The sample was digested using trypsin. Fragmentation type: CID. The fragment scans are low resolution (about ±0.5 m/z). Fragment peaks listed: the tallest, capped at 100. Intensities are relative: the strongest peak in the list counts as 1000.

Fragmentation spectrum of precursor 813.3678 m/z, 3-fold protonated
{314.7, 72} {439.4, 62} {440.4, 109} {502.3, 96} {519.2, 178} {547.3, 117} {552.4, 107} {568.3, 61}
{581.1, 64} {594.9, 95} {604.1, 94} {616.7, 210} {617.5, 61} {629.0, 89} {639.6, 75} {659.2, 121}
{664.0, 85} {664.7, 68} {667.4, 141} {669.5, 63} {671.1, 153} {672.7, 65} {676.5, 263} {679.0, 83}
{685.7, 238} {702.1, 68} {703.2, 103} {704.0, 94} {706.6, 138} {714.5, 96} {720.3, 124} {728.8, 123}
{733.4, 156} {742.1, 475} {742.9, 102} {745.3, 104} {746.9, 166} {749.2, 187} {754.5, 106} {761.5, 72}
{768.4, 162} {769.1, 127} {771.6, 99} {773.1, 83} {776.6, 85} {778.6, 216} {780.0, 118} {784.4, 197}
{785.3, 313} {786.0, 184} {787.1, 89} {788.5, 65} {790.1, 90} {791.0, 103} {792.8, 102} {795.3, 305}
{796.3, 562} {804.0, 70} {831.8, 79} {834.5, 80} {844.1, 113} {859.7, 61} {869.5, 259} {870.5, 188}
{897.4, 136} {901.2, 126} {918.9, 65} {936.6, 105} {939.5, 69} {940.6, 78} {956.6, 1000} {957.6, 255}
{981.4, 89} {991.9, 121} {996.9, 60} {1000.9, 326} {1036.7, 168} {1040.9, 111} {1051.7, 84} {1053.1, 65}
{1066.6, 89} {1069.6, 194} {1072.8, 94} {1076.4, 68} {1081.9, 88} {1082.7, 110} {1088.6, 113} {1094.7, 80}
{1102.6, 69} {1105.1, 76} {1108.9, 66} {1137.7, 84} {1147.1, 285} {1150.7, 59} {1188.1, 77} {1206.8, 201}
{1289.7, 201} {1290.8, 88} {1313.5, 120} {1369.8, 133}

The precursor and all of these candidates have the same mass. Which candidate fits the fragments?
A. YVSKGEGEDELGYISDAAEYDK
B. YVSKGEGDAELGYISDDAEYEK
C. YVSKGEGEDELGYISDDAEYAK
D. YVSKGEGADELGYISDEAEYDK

Which one? B, YVSKGEGDAELGYISDDAEYEK. For the b and y ions, the match counts are 12 for A, 24 for B, 13 for C and 21 for D.

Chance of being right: 0.99
Matched peaks:
- y3, 439.4
- y4, 568.3
- b12++, 604.1
- y5, 639.6
- b13-H2O++, 676.5
- b13++, 685.7
- y12++, 702.1
- b14++, 742.1
- y6, 754.5
- b15++, 785.3
- y15++, 859.7
- y7, 869.5
- y8-NH3, 939.5
- y8, 956.6
- y8 isotope, 957.6
- y18++, 981.4
- b10, 1036.7
- y9, 1069.6
- y20++, 1088.6
- b12, 1206.8
- y11, 1289.7
- y11 isotope, 1290.8
- b13, 1369.8